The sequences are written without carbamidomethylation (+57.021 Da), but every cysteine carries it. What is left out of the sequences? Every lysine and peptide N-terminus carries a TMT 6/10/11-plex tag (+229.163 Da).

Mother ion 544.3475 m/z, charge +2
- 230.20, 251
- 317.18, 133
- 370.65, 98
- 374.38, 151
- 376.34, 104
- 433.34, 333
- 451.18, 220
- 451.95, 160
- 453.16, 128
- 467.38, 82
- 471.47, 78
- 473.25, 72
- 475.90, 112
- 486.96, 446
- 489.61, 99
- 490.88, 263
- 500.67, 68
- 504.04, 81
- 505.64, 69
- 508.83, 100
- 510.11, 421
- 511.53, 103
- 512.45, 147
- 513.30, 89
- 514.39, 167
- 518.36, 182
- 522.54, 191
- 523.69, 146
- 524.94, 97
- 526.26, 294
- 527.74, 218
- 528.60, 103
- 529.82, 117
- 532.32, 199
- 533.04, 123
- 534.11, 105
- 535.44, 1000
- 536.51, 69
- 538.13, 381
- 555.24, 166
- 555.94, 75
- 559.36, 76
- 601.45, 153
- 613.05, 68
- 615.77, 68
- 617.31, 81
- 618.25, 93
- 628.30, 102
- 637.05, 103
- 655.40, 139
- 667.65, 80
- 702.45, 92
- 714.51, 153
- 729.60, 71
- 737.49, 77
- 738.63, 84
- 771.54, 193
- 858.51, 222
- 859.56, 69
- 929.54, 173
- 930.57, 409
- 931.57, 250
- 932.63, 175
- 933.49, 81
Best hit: SGPALGK 0.75; alternatively SGPAIGK 0.10
Measured neutral mass: 1086.680 Da
Identified fragments (top candidate): 376.34 y1; 433.34 y2; 617.31 y4; 714.51 y5; 771.54 y6; 317.18 b1; 374.38 b2; 471.47 b3; 655.40 b5; 535.44 precursor-18^2

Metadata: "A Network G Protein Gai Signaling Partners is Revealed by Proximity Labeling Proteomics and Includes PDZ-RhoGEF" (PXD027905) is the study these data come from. In terms of species, the sample is from Homo sapiens. Digestion was done with trypsin. MS instrument: Orbitrap Fusion | fragmentation: CID. Fragment tolerance: 0.5 m/z.